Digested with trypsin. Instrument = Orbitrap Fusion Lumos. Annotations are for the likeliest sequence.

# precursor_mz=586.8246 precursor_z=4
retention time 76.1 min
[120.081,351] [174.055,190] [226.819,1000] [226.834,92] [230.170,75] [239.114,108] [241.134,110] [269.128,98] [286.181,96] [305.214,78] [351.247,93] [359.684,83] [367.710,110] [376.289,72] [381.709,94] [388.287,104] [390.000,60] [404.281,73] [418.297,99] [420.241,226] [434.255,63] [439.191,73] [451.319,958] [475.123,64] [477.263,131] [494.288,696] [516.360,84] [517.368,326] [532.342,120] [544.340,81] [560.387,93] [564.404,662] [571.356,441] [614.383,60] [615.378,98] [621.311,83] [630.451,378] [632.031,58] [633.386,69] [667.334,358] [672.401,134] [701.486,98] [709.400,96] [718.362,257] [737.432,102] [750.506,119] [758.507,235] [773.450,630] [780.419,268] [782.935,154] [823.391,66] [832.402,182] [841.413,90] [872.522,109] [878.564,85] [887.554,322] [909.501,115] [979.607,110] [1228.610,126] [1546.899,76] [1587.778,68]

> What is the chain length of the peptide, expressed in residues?
Residues: 15.

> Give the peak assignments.
m/z 120.081: F immonium
m/z 305.214: intact tag
m/z 420.241: b(1)
m/z 439.191: internal TAEH
m/z 451.319: y(1)
m/z 477.263: b(2)
m/z 564.404: y(2)
m/z 667.334: b(3)
m/z 709.400: y(10)^2
m/z 750.506: y(4)
m/z 780.419: b(4)
m/z 782.935: y(11)^2
m/z 832.402: b(12)-18^2
m/z 841.413: b(12)^2
m/z 878.564: y(5)
m/z 979.607: y(6)
m/z 1228.610: b(8)

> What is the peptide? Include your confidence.
(tmtpro)-DGW(kyn)LFTAEHTQSVLK(tmtpro)
Confidence: probable

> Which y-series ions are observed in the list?
y1, y2, y4, y5, y6, y10 and y11.